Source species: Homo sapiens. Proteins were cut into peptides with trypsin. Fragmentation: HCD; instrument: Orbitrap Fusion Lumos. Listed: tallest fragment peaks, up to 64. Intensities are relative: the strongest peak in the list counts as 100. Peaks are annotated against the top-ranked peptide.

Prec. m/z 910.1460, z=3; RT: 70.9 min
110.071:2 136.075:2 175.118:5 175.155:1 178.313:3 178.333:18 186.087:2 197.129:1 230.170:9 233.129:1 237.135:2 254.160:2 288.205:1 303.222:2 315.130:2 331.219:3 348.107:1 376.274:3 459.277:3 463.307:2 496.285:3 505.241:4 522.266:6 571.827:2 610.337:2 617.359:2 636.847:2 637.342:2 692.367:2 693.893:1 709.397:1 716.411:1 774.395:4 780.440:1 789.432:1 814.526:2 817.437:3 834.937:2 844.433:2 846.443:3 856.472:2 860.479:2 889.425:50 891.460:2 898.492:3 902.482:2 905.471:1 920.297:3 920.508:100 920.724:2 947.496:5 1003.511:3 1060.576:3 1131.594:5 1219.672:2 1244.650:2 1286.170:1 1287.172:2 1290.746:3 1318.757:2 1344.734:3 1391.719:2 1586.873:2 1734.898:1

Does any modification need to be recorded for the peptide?
Yes. Mods: a TMT 6/10/11-plex tag on the N-terminus.

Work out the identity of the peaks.
175.118	y1
522.266	y4
692.367	y6
789.432	y7
846.443	y8
947.496	y9
1060.576	y10
1131.594	y11
1344.734	y13
1586.873	y15
920.508	y17^2
331.219	b1
459.277	b2
774.395	b4
889.425	b5
834.937	b12^2
891.460	b13^2
505.241	y4-17
303.222	a1
617.359	a3
197.129	int. VP
254.160	int. PR
496.285	int. PRLE
709.397	int. PRLENV
136.075	Y immonium
230.170	tag ion

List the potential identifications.
(+229.16)-TQWEDPRLENVAITGPAVPYSR
Reliability: confident
Not ruled out: nothing close

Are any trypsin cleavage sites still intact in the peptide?
1: after R7.

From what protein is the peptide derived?
E3 ubiquitin-protein ligase NEDD4 (NEDD4, P46934), residues 918 to 939.

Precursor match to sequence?
The mass error is -0.8 ppm, as the calculated m/z is 910.1467.

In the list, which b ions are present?
b1, b2, b4, b5, b12 and b13.